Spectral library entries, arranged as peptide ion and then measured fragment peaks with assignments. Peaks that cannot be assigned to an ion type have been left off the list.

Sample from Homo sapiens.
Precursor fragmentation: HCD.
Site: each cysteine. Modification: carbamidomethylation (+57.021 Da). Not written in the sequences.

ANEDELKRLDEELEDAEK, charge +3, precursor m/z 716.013
158.093 128 <a2> | 169.061 283 <b2-NH3> | 186.088 766 <b2>
215.140 134 <internal-EL-CO> | 243.135 118 <internal-EL> | 244.093 114 <internal-NE>
258.145 127 <y2-H2O> | 276.157 165 <y2> | 298.102 153 <b3-NH3>
315.131 192 <b3> | 347.192 577 <y3> | 462.219 152 <y4>
478.746 115 <b8++> | 584.289 126 <b10-NH3++> | 591.260 168 <y5>
592.797 328 <b10++> | 611.301 151 <y15+++> | 648.310 148 <b11-H2O++>
654.320 318 <y16+++> | 673.825 314 <y11++> | 692.329 617 <y17+++>
704.336 305 <y6> | 710.004 346 <precursor-H2O+++> | 710.334 864 <precursor-NH3+++>
737.875 226 <y12++> | 794.417 238 <y13++> | 833.387 130 <y7>
842.902 96 <b14++> | 843.400 186 <b14++ iso1> | 858.937 359 <y14++>
900.416 463 <b15++> | 907.938 129 <y15-NH3++> | 916.451 942 <y15++>
935.942 156 <b16++> | 962.435 302 <y8> | 971.966 144 <y16-H2O++>
980.973 1000 <y16++> | 1000.463 302 <b17++> | 1038.003 138 <y17++>
1077.467 115 <y9>
Reliability: very strong, 99%